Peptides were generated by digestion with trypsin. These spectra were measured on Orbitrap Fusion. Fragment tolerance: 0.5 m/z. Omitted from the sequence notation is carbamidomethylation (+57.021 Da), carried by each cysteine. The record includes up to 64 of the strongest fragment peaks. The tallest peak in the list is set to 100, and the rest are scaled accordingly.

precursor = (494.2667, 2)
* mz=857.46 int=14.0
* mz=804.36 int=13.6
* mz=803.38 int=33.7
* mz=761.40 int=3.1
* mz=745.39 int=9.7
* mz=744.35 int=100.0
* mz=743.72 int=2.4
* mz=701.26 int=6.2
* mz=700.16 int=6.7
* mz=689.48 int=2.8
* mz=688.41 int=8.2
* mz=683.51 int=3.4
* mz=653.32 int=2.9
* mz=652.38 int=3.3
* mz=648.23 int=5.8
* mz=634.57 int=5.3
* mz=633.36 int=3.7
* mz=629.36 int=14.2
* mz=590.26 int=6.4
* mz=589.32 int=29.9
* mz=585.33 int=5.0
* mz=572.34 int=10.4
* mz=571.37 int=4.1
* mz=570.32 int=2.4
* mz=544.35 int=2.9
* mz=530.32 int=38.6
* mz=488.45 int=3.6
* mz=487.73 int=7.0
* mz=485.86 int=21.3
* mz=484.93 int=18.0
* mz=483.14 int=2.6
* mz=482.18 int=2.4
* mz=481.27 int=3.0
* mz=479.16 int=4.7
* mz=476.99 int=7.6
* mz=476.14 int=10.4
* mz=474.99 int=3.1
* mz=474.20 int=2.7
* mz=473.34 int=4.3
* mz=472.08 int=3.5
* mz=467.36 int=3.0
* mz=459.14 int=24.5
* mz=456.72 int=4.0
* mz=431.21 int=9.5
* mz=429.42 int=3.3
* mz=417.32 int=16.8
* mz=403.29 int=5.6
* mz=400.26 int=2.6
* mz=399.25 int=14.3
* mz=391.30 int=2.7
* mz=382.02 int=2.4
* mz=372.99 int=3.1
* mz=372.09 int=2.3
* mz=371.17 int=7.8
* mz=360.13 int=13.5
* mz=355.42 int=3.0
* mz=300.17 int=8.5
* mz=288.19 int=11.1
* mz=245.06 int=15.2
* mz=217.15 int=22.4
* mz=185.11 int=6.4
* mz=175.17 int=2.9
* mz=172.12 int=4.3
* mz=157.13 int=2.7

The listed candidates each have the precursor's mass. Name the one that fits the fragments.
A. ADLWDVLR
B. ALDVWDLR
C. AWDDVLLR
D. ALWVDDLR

B fits best. Ion matches (b and y): 7 for A, 12 for B, 6 for C and 9 for D.

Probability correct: 99%
Fragment matches: y6 = 803.38, y4 = 589.32, b4 = 399.25, y6 isotope = 804.36, y2 = 288.19, y4-NH3 = 572.34, b3 = 300.17, y5 = 688.41, b2 = 185.11, y4 isotope = 590.26, y3 = 403.29, b5 = 585.33, y4-H2O = 571.37, y1 = 175.17, y5 isotope = 689.48, b4 isotope = 400.26